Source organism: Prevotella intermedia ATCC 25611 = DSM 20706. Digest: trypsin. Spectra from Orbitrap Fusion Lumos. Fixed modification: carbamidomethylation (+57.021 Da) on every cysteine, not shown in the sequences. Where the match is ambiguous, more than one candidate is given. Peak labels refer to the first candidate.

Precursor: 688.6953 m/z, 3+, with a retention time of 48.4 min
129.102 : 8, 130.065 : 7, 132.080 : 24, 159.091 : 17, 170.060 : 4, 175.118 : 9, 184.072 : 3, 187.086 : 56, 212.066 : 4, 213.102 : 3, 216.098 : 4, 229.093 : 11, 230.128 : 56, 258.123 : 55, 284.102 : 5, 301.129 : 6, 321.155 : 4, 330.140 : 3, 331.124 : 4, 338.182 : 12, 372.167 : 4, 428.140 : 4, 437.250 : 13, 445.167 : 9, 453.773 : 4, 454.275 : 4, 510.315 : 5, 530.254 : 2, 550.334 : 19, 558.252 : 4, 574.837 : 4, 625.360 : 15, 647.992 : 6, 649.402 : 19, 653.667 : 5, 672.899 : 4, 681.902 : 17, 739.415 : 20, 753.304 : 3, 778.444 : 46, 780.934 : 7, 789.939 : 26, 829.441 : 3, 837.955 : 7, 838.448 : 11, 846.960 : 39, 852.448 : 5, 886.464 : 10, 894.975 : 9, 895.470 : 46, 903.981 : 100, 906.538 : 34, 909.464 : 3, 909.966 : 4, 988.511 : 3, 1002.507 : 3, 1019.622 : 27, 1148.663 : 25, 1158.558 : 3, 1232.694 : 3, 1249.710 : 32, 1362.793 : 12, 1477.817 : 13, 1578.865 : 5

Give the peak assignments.
| m/z | ion |
|---|---|
| 175.118 | y1 |
| 338.182 | y2 |
| 437.250 | y3 |
| 550.334 | y4 |
| 649.402 | y5 |
| 778.444 | y6 |
| 906.538 | y7 |
| 453.773 | y7^2 |
| 1019.622 | y8 |
| 510.315 | y8^2 |
| 1148.663 | y9 |
| 574.837 | y9^2 |
| 1249.710 | y10 |
| 625.360 | y10^2 |
| 1362.793 | y11 |
| 681.902 | y11^2 |
| 1477.817 | y12 |
| 739.415 | y12^2 |
| 1578.865 | y13 |
| 789.939 | y13^2 |
| 846.960 | y14^2 |
| 903.981 | y15^2 |
| 258.123 | b2 |
| 372.167 | b3 |
| 321.155 | y2-NH3 |
| 1232.694 | y10-NH3 |
| 672.899 | y11-H2O^2 |
| 780.934 | y13-H2O^2 |
| 837.955 | y14-H2O^2 |
| 838.448 | y14-NH3^2 |
| 894.975 | y15-H2O^2 |
| 895.470 | y15-NH3^2 |
| 988.511 | y16-NH3^2 |
| 230.128 | a2 |
| 216.098 | int. NT |
| 229.093 | int. NN |
| 301.129 | int. WN |
| 330.140 | int. NNT |
| 331.124 | int. NTD |
| 445.167 | int. NNTD |
| 159.091 | Imm-W |
| 454.275 | y7^2 iso1 |

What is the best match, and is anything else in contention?
- AWNNTDLTELKEVLVYR (0.99)

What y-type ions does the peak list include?
y1, y2, y3, y4, y5, y6, y7, y8, y9, y10, y11, y12, y13, y14 and y15.

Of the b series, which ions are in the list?
b2 and b3.

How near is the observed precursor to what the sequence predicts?
Calculated m/z: 688.6969; error: -2.3 ppm.